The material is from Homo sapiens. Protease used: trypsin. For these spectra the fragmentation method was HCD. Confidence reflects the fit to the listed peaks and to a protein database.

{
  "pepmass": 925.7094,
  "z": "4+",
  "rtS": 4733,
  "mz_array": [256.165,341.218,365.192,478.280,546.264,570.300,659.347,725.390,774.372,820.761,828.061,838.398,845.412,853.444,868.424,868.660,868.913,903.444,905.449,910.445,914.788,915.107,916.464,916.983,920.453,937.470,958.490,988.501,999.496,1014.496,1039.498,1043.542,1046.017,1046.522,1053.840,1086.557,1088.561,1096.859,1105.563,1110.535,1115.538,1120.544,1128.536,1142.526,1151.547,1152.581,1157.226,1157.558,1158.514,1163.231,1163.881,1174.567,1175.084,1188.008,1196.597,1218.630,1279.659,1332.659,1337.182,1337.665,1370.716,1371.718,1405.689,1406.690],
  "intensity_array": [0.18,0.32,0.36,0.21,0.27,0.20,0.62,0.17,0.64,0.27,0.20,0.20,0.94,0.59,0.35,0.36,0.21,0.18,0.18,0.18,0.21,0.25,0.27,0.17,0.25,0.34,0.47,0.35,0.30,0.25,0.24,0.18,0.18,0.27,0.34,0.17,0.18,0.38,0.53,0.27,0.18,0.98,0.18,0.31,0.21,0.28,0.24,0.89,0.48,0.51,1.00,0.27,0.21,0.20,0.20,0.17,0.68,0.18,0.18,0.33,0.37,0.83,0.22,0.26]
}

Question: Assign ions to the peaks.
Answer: 341.22 (b3+); 546.26 (y4+); 659.35 (y5+); 774.37 (y6+); 828.06 (b20+++); 845.41 (y7+); 853.44 (y21+++); 903.44 (b15-H2O++); 914.79 (b22+++); 937.47 (y23+++); 958.49 (y8+); 988.50 (y16++); 999.50 (y24+++); 1014.50 (b25+++); 1046.02 (y17++); 1046.52 (y17++ isotope); 1053.84 (y25+++); 1096.86 (y26+++); 1105.56 (y9+); 1110.54 (y18++); 1120.54 (y27+++); 1142.53 (b9+); 1163.23 (y28+++); 1174.57 (y19++); 1218.63 (y10+); 1279.66 (y21++); 1337.18 (y22++); 1405.69 (y23++)

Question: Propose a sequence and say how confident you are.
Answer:
1) LVQAEYWHDPIKEDVYRN(+0.98)HSIFLADINQER	near certain